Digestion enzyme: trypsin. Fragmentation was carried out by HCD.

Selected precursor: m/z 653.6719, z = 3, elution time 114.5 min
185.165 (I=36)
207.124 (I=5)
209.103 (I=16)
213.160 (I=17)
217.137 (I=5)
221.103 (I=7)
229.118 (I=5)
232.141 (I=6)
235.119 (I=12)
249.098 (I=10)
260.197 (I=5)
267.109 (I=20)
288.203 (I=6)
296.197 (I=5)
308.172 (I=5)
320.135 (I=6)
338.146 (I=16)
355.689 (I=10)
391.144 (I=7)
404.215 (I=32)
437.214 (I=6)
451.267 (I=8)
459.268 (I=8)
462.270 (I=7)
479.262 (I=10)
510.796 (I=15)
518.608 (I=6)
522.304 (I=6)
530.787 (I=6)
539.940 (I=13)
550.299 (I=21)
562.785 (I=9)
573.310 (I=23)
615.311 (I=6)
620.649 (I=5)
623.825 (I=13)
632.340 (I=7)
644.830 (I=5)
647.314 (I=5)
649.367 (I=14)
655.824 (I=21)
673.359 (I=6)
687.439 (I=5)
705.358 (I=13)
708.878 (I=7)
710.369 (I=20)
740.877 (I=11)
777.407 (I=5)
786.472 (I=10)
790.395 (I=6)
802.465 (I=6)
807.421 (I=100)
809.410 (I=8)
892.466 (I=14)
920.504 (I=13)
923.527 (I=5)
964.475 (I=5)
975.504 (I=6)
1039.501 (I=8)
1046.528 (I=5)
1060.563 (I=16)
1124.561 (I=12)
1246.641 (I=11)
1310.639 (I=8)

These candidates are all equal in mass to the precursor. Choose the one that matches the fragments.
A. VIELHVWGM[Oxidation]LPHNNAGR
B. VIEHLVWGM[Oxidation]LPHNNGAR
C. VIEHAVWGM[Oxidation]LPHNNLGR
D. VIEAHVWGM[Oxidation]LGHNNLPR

C; VIEHAVWGM[Oxidation]LPHNNLGR.

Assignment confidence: almost certain
Interpreted peaks:
185.165 a2
207.124 internal PH-CO
209.103 internal HA
213.160 b2
232.141 y2
235.119 internal PH
249.098 internal EH-H2O
267.109 internal EH
308.172 internal HAV
320.135 internal EHA-H2O
338.146 internal EHA
355.689 y6++
391.144 internal WGM[Oxidation]
404.215 y7++
437.214 internal EHAV
451.267 a4
459.268 y4
479.262 b4
522.304 a5
530.787 y10-CH4SO++
539.940 y14+++
550.299 b5
562.785 y10++
573.310 y5
620.649 y16+++
623.825 y11-CH4SO++
632.340 precursor-CH4SO+++
647.314 y11-NH3++
649.367 b6
655.824 y11++
673.359 y12-CH4SO++
705.358 y12++
708.878 y13-CH4SO++
710.369 y6
740.877 y13++
777.407 y14-CH4SO++
790.395 y7-NH3
807.421 y7
809.410 y14++
892.466 b8
920.504 y8
975.504 b9-CH4SO
1039.501 b9
1060.563 y10-CH4SO
1124.561 y10
1246.641 y11-CH4SO
1310.639 y11